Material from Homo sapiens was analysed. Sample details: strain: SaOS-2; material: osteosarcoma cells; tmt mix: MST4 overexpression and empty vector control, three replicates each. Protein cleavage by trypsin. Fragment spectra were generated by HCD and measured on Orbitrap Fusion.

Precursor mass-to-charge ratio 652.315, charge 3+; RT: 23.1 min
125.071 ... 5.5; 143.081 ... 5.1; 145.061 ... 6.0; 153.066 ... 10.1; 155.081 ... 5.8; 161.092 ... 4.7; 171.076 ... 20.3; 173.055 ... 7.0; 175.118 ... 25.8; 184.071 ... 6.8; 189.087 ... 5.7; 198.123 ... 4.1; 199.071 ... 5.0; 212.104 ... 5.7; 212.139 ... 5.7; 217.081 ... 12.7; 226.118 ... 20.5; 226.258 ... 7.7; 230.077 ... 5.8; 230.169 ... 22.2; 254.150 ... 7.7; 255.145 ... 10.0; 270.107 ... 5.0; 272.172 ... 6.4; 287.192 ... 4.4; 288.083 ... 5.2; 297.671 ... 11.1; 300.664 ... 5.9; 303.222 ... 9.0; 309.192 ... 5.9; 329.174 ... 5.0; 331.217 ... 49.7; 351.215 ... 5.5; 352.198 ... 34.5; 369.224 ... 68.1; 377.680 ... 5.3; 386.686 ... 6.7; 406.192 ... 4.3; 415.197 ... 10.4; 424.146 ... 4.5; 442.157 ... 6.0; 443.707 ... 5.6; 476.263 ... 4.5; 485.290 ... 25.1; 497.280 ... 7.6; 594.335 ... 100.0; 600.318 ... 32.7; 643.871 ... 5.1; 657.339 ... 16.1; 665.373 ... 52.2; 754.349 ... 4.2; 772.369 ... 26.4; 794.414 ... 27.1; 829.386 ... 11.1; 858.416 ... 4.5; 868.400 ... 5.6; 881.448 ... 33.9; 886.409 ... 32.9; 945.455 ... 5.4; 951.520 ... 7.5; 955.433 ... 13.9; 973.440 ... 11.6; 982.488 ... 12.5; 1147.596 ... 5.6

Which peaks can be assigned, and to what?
{"175.118": "y1+", "272.172": "y2+", "369.224": "y3+", "497.280": "y4+", "594.335": "y5+", "297.671": "y5++", "665.373": "y6+", "794.414": "y7+", "881.448": "y8+", "982.488": "y9+", "331.217": "b1+", "485.290": "b3+", "600.318": "b4+", "657.339": "b5+", "772.369": "b6+", "829.386": "b7+", "886.409": "b8+", "973.440": "b9+", "255.145": "y2-NH3+", "351.215": "y3-H2O+", "352.198": "y3-NH3+", "754.349": "b6-H2O+", "868.400": "b8-H2O+", "955.433": "b9-H2O+", "303.222": "a1+", "858.416": "a8+", "145.061": "int. GS", "155.081": "int. PG", "161.092": "int. ST-CO", "171.076": "int. ST-H2O", "173.055": "int. GN[+0.9840]", "189.087": "int. ST", "198.123": "int. PQ-CO", "199.071": "int. SE-H2O", "217.081": "int. SE", "226.118": "int. PQ", "230.077": "int. GN[+0.9840]G", "270.107": "int. PGN[+0.9840]", "288.083": "int. N[+0.9840]GD", "442.157": "int. PGN[+0.9840]GD", "230.169": "cleaved tag"}

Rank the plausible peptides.
[+229.1629]-TPGN[+0.9840]GDGGSTSEAPQPPR
Posterior probability: 99%
Runners-up: none in contention

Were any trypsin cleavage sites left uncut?
None.

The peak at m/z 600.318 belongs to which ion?
The peak at m/z 600.318 belongs to b4+, i.e. the first 4 residues (TPGN), charge 1+.